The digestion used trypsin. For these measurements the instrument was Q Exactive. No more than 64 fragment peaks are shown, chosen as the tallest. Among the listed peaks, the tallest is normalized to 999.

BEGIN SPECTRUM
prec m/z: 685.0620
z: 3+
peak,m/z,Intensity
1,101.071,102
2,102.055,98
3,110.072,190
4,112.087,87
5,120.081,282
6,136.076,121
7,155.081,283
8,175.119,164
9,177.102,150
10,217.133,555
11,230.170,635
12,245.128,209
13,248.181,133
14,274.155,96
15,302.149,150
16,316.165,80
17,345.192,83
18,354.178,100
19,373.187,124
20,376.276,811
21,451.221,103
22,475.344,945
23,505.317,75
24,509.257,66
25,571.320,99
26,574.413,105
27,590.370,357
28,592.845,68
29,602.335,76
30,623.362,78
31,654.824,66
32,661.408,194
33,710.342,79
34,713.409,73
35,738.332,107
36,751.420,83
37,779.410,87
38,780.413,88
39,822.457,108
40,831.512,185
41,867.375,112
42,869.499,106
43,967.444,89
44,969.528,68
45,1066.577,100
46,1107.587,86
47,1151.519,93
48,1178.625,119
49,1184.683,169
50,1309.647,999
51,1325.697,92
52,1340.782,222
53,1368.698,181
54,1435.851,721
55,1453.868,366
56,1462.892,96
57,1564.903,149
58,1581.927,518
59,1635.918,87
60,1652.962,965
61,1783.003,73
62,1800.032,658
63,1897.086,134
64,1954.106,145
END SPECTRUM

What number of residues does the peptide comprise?
Residue count: 18.

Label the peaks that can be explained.
y1 +K[+229.1629] = 376.276, y2 +V = 475.344, y3 +D = 590.370, y4 +A = 661.408, y6 +LG = 831.512, y10 = 1184.683, y10++ = 592.845, y11 +R = 1340.782, y12 +L = 1453.868, y13 +Q = 1581.927, y14 +A = 1652.962, y15 +F = 1800.032, y16 +P = 1897.086, y17 +G = 1954.106, b8 = 869.499, y12-H2O = 1435.851, y13-NH3 = 1564.903, y15-NH3 = 1783.003, internal GP = 155.081, internal PF-CO = 217.133, internal PF = 245.128, internal GPF = 302.149, internal PFA = 316.165, internal PGAQ = 354.178, internal GPFA = 373.187, internal PFAQLR = 713.409, imm Q = 101.071, imm R-NH3 = 112.087, imm F = 120.081, intact tag = 230.170

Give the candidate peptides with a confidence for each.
{"VGPFAQLRPGAQLGADVK[+229.1629]": "firm"}

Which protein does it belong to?
Bifunctional protein GlmU (glmU, Q99WA4), residues 325 to 342.

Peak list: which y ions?
y1, y2, y3, y4, y6, y10, y11, y12, y13, y14, y15, y16 and y17.

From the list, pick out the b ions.
b8.

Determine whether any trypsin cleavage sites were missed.
None present.